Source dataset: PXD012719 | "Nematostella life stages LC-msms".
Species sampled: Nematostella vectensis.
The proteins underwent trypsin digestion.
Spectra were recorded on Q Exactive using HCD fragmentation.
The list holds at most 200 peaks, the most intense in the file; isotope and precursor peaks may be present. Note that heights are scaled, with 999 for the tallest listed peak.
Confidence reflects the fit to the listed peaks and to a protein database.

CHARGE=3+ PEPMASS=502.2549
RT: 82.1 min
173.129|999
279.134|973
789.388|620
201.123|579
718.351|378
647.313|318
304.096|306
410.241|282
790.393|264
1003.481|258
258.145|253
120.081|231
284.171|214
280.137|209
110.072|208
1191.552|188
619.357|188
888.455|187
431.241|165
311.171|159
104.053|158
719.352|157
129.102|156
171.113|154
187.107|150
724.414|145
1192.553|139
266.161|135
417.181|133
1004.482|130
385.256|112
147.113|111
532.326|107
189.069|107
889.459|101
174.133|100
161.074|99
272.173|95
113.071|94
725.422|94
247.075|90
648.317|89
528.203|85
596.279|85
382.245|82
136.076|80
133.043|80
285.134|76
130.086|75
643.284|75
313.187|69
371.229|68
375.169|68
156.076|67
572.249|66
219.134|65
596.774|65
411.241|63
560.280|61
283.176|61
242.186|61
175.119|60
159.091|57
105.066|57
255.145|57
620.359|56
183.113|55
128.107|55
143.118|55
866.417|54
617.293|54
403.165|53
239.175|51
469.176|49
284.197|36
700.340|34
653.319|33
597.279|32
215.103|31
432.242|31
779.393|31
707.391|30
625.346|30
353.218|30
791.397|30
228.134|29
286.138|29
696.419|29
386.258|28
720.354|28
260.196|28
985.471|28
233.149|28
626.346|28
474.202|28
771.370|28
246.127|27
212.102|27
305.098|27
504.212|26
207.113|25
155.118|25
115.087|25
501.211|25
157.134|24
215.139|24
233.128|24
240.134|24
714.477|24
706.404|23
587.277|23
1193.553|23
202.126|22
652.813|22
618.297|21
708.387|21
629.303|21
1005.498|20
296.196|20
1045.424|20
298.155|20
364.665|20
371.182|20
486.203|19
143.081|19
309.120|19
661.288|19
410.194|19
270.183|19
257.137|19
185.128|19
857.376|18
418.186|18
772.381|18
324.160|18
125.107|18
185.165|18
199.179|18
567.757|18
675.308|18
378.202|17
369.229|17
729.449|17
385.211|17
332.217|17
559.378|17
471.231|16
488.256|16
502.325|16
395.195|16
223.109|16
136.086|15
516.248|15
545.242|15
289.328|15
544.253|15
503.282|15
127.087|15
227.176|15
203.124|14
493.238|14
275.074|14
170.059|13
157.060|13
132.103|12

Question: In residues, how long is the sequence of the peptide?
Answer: Number of residues: 14.

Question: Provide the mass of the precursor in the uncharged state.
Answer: Applying (m/z − 1.00728) × 3 yields 1503.743 Da.

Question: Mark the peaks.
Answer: 173.129 (a2); 789.388 (y7); 201.123 (b2); 718.351 (y6); 647.313 (y5); 304.096 (internal GMD); 790.393 (y7 13C); 1003.481 (y9); 258.145 (internal SIG); 120.081 (imm(F)); 284.171 (y2); 110.072 (imm(H)); 1191.552 (y11); 888.455 (y8); 431.241 (y3); 104.053 (imm(M)); 719.352 (y6 13C); 129.102 (y1-H2O); 171.113 (internal IG); 187.107 (internal DV-CO); 1192.553 (y11 13C); 266.161 (y2-H2O); 417.181 (internal IGMD); 1004.482 (y9 13C); 147.113 (y1); 189.069 (internal GM); 889.459 (y8 13C); 174.133 (a2 13C); 161.074 (internal GM-CO); 247.075 (internal MD); 648.317 (y5 13C); 596.279 (y11++); 285.134 (internal FH); 130.086 (y1-NH3); 371.229 (b4); 560.280 (y4); 183.113 (b2-H2O); 143.118 (internal IG-CO); 617.293 (b6); 403.165 (internal GMDV); 700.340 (y6-H2O); 653.319 (y12++ 13C); 215.103 (internal DV); 432.242 (y3 13C); 353.218 (b4-H2O); 791.397 (y7 13C2); 286.138 (internal DVA); 720.354 (y6 13C2); 985.471 (y9-H2O); 771.370 (y7-H2O); 305.098 (internal GMD 13C); 115.087 (internal AA-CO); 501.211 (internal SEFH); 240.134 (internal SIG-H2O); 587.277 (y11-H2O++); 1193.553 (y11 13C2); 202.126 (b2 13C); 652.813 (y12++); 618.297 (b6 13C); 629.303 (y5-H2O); 296.196 (b3-H2O); 143.081 (internal AA); 257.137 (internal FH-CO); 418.186 (internal IGMD 13C); 324.160 (y5++); 395.195 (y7++); 493.238 (y9-H2O++)

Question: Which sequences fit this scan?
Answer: ISIGMDVAASEFHK - very high

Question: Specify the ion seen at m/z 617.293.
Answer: Ion: b6. m/z: 617.293. Corresponds to the first 6 residues (ISIGMD), charge 1+.

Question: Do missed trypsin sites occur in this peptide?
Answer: It has none.

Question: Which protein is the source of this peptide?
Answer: Enolase (NEMVEDRAFT_v1g229475, A7S5Z0), residues 240 to 253.